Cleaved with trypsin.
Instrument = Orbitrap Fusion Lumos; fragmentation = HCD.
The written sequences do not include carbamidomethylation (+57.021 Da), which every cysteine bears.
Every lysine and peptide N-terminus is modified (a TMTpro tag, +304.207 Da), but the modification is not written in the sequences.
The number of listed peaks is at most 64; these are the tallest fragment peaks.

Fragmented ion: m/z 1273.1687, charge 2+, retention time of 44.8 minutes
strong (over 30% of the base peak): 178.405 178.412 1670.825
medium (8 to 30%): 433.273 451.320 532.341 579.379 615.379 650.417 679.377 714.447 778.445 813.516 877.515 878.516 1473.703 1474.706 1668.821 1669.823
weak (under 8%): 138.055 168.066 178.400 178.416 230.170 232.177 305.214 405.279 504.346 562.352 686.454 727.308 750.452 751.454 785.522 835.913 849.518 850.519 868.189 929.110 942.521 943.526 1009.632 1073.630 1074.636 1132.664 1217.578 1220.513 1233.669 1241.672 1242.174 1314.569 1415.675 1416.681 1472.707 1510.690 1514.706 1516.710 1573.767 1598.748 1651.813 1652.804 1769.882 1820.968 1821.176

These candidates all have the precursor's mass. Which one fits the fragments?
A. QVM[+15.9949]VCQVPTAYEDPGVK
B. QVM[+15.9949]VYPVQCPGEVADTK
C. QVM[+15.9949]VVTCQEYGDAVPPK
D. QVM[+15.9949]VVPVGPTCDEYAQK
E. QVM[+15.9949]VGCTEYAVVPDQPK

The answer is D, QVM[+15.9949]VVPVGPTCDEYAQK.

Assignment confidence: 99%
Peak identities: 813.516: b5-CH4SO, 433.273: b1, 877.515: b5, 778.445: b4, 714.447: b4-CH4SO, 532.341: b2, 451.320: y1, 679.377: b3, 1668.821: y12, 579.379: y2, 615.379: b3-CH4SO, 650.417: y3, 943.526: y5 13C, 942.521: y5, 504.346: a2, 1472.707: y10, 305.214: cleaved tag, 405.279: a1, 1073.630: b7, 750.452: a4, 1009.632: b7-CH4SO, 1217.578: y7, 1415.675: y9, 562.352: y2-NH3, 849.518: a5